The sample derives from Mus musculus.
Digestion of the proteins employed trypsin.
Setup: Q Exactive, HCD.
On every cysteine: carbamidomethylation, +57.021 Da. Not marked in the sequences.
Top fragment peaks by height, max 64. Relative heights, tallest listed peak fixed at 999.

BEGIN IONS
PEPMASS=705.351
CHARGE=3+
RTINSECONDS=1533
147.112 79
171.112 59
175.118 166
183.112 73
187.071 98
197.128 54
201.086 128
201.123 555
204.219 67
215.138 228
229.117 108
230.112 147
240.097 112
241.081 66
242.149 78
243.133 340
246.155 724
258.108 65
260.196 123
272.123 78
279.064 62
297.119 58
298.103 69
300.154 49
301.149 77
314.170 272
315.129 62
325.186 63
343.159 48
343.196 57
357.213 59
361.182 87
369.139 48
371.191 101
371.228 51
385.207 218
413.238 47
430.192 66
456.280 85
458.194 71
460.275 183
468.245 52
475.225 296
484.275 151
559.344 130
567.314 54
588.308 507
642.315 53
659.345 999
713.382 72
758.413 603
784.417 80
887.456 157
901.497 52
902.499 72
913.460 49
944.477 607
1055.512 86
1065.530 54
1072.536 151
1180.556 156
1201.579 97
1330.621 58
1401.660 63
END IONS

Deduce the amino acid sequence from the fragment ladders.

Precursor neutral mass is 2113.031 Da (m/z 705.351, charge state 3+).

Here is the y series, read from the C-terminus and starting from water plus a proton (19.018):
y1 175.118: +156.100 = R
y2 246.155: +71.037 = A
y3 361.182: +115.027 = D
y4 475.225: +114.043 = N
y5 588.308: +113.083 = L/I
y6 659.345: +71.037 = A
y7 758.413: +99.068 = V
y8 887.456: +129.043 = E
y9 944.477: +57.021 = G
y10 1072.536: +128.059 = Q
y11 1201.579: +129.043 = maybe E
y12 1330.621: +129.042 = E
y13 1401.660: +71.039 = A
Whole peptide (MH+) minus the last y ion: 712.38 = residues left unassigned

Reading from the N-terminal end, the b series starts at a proton (1.007):
b2 243.133: +242.126 = a mass that would fit E + L/I, or K + N
b3 314.170: +71.037 = A
b4 385.207: +71.037 = A
b5 484.275: +99.068 = V
b7 713.382: +229.107 = a mass that would fit Q + T
b8 784.417: +71.035 = A
b9 913.460: +129.043 = E

Partial sequence: (242.126 Da)AAV(229.107 Da)AE(129.043 Da)QGEVALNDAR. Mass does not tell L from I, so L stands for either.

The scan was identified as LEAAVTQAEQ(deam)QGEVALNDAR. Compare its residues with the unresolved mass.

242.126 = LE (calculated 242.127)
229.107 = TQ (calculated 229.106)
129.043 = Q(deam) (calculated 129.043)
Peptide mass: 2113.029 Da (calculated).

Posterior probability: 95%
Fragment ions:
171.112	internal AV
175.118	y1
183.112	internal VT-H2O
187.071	internal GE
201.086	internal EA
201.123	internal VT
215.138	a2
229.117	internal EV
230.112	internal TQ
242.149	internal AAV
243.133	b2
246.155	y2
258.108	internal Q(deam)Q
272.123	internal EAA
300.154	internal EVA
301.149	internal TQA
314.170	b3
315.129	internal Q(deam)QG
343.159	internal LND
343.196	internal AAVT
357.213	a4
361.182	y3
371.191	internal EAAV
385.207	b4
413.238	internal EVAL
430.192	internal TQAE
456.280	a5
458.194	y4-NH3
475.225	y4
484.275	b5
567.314	b6-H2O
588.308	y5
642.315	y6-NH3
659.345	y6
713.382	b7
758.413	y7
784.417	b8
887.456	y8
913.460	b9
944.477	y9
1055.512	y10-NH3
1072.536	y10
1201.579	y11
1330.621	y12
1401.660	y13